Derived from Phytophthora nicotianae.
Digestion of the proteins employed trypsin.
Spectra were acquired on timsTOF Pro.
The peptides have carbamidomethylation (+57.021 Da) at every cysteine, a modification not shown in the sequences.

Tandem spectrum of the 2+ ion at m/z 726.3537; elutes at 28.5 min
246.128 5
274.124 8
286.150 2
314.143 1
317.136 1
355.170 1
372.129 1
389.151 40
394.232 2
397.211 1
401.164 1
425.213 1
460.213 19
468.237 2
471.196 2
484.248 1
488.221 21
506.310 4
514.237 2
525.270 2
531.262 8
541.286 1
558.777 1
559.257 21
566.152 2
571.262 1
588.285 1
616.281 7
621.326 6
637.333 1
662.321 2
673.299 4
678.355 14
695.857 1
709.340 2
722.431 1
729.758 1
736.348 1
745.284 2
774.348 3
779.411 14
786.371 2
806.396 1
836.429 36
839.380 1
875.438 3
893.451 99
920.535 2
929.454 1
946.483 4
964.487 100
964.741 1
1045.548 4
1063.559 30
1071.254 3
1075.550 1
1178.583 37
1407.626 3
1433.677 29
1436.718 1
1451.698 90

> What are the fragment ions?
y4 = 506.310, y6 = 678.355, y7 = 779.411, y8 = 836.429, y9 = 893.451, y10 = 964.487, y11 = 1063.559, y12 = 1178.583, b2 = 274.124, b3 = 389.151, b4 = 488.221, b5 = 559.257, b6 = 616.281, b7 = 673.299, b8 = 774.348, y9-H2O = 875.438, y10-H2O = 946.483, y11-H2O = 1045.548, y13-H2O^2+ = 637.333, a2 = 246.128, a5 = 531.262, a6 = 588.285, parent = 1451.698

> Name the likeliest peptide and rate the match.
{"CLDVAGGTGDIAFR": "high, 99%"}

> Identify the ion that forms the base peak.
It is y10 at m/z 964.487: the last 10 residues (AGGTGDIAFR), charge 1+.

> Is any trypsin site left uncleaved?
None.